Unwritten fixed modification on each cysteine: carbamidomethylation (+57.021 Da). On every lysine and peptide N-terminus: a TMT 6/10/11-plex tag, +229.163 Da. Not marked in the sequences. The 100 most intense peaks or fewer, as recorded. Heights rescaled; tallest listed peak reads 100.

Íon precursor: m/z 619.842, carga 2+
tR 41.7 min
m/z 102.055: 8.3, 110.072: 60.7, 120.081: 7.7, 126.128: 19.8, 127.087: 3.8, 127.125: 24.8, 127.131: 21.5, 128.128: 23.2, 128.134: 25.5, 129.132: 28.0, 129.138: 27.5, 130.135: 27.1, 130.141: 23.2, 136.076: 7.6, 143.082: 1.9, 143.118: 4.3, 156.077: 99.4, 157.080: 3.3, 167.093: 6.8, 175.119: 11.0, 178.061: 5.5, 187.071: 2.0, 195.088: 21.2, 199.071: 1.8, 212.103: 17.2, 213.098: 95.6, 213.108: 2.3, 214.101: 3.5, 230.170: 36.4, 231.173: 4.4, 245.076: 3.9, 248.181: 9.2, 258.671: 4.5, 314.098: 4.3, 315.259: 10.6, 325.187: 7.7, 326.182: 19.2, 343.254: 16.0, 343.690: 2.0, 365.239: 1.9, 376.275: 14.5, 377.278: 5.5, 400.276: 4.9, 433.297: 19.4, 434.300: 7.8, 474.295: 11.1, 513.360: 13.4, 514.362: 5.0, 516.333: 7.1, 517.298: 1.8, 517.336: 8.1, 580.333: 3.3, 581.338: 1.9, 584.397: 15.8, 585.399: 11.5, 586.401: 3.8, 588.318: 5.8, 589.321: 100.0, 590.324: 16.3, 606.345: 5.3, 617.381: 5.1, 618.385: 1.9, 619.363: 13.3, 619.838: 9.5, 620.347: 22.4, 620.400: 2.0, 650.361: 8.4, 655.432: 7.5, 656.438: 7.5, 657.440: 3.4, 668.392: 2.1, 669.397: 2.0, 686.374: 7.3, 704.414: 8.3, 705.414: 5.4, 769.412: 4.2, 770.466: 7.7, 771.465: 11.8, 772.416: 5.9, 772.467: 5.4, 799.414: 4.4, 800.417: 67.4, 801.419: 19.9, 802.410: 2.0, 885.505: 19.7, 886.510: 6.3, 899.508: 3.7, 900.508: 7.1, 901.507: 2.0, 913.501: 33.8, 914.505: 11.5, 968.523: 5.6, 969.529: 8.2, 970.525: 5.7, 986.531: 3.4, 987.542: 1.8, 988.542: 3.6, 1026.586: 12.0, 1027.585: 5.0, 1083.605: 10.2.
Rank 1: IMDPNIIGH
Confidence: 99%
Molecular formula: C52[13C]4H92N13[15N]O15S; Cleavages seen: 8 of 8; Protein: ATP synthase subunit beta (ATPase, A0AAF0Z413); Peptide ends: one end was not made by the enzyme
Marked peaks:
m/z 589.321: b3+
m/z 156.077: y1+
m/z 213.098: y2+
m/z 800.417: b5+
m/z 110.072: imm(H)
m/z 230.170: intact tag
m/z 913.501: b6+
m/z 129.132: reporter ion
m/z 129.138: reporter ion
m/z 130.135: reporter ion
m/z 128.134: reporter ion
m/z 127.125: reporter ion
m/z 128.128: reporter ion
m/z 130.141: reporter ion
m/z 127.131: reporter ion
m/z 195.088: y2-H2O+
m/z 801.419: b5+ 13C
m/z 126.128: reporter ion
m/z 885.505: a6+
m/z 326.182: y3+
m/z 212.103: internal PN
m/z 590.324: b3+ 13C
m/z 343.254: b1+
m/z 1026.586: b7+
m/z 914.505: b6+ 13C
m/z 474.295: b2+
m/z 315.259: a1+
m/z 1083.605: b8+
m/z 619.838: parent++
m/z 650.361: y6+
m/z 325.187: internal PNI
m/z 686.374: b4+
m/z 886.510: a6+ 13C
m/z 1027.585: b7+ 13C
m/z 231.173: intact tag 13C
m/z 214.101: y2+ 13C
m/z 157.080: y1+ 13C
m/z 213.108: internal PN 13C

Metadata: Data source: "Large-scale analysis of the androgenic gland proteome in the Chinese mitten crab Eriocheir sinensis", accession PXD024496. Sample organism: Eriocheir sinensis. Digestion protease: trypsin. Instrument = Q Exactive HF; fragmentation = HCD.